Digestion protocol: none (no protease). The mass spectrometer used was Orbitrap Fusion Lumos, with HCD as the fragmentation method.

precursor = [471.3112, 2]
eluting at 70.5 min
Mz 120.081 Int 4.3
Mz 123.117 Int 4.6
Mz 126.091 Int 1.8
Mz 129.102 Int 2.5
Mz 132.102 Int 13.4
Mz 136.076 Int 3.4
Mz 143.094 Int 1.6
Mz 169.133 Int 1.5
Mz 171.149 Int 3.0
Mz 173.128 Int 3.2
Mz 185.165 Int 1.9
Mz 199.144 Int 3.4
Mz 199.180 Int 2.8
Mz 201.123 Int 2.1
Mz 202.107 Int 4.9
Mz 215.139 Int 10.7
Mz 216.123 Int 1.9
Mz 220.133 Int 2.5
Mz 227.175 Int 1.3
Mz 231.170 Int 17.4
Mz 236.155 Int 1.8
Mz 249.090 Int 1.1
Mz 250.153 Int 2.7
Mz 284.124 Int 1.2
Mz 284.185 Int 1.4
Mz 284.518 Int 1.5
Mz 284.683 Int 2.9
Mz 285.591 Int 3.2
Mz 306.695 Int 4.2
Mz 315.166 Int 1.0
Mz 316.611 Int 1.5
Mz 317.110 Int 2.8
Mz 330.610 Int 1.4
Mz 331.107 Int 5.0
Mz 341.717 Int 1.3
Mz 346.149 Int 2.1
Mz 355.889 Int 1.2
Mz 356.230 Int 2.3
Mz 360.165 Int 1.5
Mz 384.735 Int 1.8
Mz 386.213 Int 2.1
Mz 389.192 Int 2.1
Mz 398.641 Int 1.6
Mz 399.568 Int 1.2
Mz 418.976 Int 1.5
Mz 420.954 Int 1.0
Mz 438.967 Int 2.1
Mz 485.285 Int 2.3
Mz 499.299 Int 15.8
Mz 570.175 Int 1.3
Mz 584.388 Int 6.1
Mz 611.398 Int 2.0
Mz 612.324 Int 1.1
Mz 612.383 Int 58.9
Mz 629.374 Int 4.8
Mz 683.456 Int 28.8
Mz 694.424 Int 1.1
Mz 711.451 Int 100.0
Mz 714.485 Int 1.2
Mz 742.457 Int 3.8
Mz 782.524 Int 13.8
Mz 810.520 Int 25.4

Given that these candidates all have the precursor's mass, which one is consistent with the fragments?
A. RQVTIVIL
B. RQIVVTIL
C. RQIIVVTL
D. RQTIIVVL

Final answer: D, RQTIIVVL.

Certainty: very strong, 99%
Interpreted peaks:
m/z 132.10: y1 +L
m/z 231.17: y2 +V
m/z 386.21: b3 +RQT
m/z 499.30: b4 +I
m/z 250.15: b4^2
m/z 612.38: b5 +I
m/z 306.70: b5^2
m/z 711.45: b6 +V
m/z 356.23: b6^2
m/z 810.52: b7 +V
m/z 694.42: b6-NH3
m/z 584.39: a5
m/z 683.46: a6
m/z 782.52: a7
m/z 171.15: int VV-CO
m/z 199.14: int VV
m/z 199.18: int II-CO
m/z 215.14: int TI
m/z 227.18: int II